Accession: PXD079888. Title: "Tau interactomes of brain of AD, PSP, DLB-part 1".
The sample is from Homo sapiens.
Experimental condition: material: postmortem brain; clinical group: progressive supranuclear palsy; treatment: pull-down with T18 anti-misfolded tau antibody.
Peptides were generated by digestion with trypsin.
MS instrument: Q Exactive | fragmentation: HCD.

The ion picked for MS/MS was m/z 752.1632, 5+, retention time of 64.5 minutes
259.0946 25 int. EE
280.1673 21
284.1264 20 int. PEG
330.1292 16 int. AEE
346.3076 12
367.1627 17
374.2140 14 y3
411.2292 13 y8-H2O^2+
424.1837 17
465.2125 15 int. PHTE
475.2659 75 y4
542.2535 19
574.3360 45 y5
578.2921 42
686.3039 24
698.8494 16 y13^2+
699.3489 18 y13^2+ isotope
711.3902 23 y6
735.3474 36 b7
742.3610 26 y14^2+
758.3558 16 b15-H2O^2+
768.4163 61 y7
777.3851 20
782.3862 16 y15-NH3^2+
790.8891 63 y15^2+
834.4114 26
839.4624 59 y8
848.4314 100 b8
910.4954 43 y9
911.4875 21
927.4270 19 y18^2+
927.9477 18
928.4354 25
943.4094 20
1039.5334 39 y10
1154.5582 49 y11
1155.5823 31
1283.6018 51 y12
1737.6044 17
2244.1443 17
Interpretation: AAQPHTEIPEGTTAEEAGIGDTPSLEDEAAGHVTQAR, probability 90%
Mods: none
Matched intensity: 71%
Bond coverage: 16 of 36
Termini: one end was not made by the enzyme